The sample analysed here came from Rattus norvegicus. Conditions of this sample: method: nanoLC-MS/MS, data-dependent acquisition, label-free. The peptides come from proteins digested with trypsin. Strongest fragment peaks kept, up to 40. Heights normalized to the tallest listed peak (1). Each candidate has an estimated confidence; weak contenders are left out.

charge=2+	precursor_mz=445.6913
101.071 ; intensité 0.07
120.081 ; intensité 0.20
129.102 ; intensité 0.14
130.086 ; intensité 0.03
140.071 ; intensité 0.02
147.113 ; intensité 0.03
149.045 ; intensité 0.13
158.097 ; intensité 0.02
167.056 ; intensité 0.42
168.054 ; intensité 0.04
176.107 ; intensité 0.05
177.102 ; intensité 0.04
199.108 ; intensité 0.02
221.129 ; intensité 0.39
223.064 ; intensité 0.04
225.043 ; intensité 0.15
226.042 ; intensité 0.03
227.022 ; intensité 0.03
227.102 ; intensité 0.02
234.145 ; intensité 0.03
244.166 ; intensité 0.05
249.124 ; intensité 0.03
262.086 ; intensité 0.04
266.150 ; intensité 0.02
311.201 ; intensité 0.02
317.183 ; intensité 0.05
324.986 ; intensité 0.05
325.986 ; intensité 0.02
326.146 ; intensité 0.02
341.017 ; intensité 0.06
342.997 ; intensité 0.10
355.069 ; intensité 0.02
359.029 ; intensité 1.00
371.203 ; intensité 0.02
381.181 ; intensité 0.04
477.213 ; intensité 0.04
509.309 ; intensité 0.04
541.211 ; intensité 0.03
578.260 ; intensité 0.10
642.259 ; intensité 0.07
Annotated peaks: y1 147.113, y2 234.145, y3 381.181, y4 541.211, y5 642.259, b2 249.124, y1-18 129.102, y1-17 130.086, y3-64 317.183, y4-64 477.213, y5-64 578.260, a2 221.129, imm F 120.081
ID: TFTC[+57.0215]M[+15.9949]SK
P(correct): 99%
PTMs: carbamidomethylation on C4 and oxidation on M5
Elemental formula: C36H59N9O13S2
Explained intensity: 32%
Cleavages seen: 5 of 6
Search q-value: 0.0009
Neutral mass: 889.368 Da
Order not shown by the fragments: T1-F2